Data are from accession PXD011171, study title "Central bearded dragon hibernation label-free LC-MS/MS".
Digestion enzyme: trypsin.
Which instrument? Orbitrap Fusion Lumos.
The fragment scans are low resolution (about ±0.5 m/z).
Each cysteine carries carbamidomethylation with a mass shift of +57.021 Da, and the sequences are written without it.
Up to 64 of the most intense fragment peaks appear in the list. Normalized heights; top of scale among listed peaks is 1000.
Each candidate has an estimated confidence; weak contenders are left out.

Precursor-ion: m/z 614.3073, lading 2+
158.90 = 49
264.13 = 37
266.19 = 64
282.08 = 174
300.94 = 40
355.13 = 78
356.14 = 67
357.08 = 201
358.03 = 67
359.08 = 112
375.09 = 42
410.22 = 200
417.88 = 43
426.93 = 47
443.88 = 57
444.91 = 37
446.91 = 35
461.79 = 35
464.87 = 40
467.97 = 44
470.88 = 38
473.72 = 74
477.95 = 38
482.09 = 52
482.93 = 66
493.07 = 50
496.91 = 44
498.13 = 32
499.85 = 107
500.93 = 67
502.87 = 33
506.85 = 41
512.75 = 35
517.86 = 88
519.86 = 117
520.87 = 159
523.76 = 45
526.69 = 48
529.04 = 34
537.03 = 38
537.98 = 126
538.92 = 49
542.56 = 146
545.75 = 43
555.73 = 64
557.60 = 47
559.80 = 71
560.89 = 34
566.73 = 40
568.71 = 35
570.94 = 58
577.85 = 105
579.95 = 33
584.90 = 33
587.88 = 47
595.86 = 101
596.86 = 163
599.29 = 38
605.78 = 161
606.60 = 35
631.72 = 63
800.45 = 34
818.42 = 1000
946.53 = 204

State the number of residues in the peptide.
Residue count: 11.

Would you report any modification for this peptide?
No modification to report.

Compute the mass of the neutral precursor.
M = (m/z − 1.00728) × 2 = 1226.600 Da.

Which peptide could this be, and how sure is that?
{"SGHKPDSEKSR": 0.99}

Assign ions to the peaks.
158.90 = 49 ?
264.13 = 37 b3-18
266.19 = 64 ?
282.08 = 174 b3
300.94 = 40 ?
355.13 = 78 ?
356.14 = 67 ?
357.08 = 201 ?
358.03 = 67 ?
359.08 = 112 ?
375.09 = 42 ?
410.22 = 200 b4
417.88 = 43 ?
426.93 = 47 ?
443.88 = 57 ?
444.91 = 37 ?
446.91 = 35 ?
461.79 = 35 ?
464.87 = 40 ?
467.97 = 44 ?
470.88 = 38 ?
473.72 = 74 ?
477.95 = 38 ?
482.09 = 52 ?
482.93 = 66 ?
493.07 = 50 ?
496.91 = 44 ?
498.13 = 32 ?
499.85 = 107 ?
500.93 = 67 ?
502.87 = 33 ?
506.85 = 41 ?
512.75 = 35 ?
517.86 = 88 ?
519.86 = 117 ?
520.87 = 159 ?
523.76 = 45 ?
526.69 = 48 ?
529.04 = 34 ?
537.03 = 38 ?
537.98 = 126 ?
538.92 = 49 ?
542.56 = 146 y9^2
545.75 = 43 ?
555.73 = 64 ?
557.60 = 47 ?
559.80 = 71 ?
560.89 = 34 ?
566.73 = 40 ?
568.71 = 35 ?
570.94 = 58 ?
577.85 = 105 ?
579.95 = 33 ?
584.90 = 33 ?
587.88 = 47 ?
595.86 = 101 ?
596.86 = 163 ?
599.29 = 38 ?
605.78 = 161 ?
606.60 = 35 ?
631.72 = 63 ?
800.45 = 34 y7-18
818.42 = 1000 y7
946.53 = 204 y8

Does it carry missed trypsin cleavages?
Yes; the enzyme missed 1, after K9.

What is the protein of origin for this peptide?
Protein bassoon isoform X1 (BSN, A0ABM5FKL8), residues 840 to 850.